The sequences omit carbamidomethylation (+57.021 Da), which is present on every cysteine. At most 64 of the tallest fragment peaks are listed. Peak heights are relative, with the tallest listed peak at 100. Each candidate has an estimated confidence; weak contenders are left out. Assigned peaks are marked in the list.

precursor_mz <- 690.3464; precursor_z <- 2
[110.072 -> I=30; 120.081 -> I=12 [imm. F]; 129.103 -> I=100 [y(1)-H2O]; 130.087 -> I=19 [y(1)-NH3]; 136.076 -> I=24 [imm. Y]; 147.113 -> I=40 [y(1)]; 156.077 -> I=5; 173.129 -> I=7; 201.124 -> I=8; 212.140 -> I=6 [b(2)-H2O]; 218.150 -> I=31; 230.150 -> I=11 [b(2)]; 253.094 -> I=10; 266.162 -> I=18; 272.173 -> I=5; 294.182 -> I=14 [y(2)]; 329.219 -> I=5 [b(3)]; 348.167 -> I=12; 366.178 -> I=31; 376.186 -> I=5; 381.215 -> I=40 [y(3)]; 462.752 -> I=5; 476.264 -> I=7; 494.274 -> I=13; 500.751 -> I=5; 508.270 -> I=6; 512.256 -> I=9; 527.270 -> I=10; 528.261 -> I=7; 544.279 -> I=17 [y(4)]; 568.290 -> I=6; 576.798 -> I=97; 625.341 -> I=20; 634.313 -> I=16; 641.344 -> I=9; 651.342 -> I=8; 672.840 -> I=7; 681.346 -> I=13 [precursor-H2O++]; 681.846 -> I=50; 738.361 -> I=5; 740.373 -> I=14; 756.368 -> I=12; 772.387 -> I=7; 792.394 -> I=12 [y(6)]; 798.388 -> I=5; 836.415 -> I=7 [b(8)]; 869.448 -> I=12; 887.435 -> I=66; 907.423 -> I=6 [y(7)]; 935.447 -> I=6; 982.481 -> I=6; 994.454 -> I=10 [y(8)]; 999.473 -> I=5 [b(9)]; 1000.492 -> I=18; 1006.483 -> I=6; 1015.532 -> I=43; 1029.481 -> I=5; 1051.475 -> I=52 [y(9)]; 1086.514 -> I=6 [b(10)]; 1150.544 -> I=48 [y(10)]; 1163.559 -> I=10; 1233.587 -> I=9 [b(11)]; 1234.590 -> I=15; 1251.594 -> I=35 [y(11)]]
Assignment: KTVGSDTFYSFK
Conf.: high, 99%
Modifications: none; Formula: C64H94N14O20; Mass error: +1.0 ppm; Protein match: Kininogen-1 (KNG1, P01042); Position in protein: 64-75; Precursor neutral mass: 1378.678 Da

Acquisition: This one is from Homo sapiens. Fragmentation used: HCD.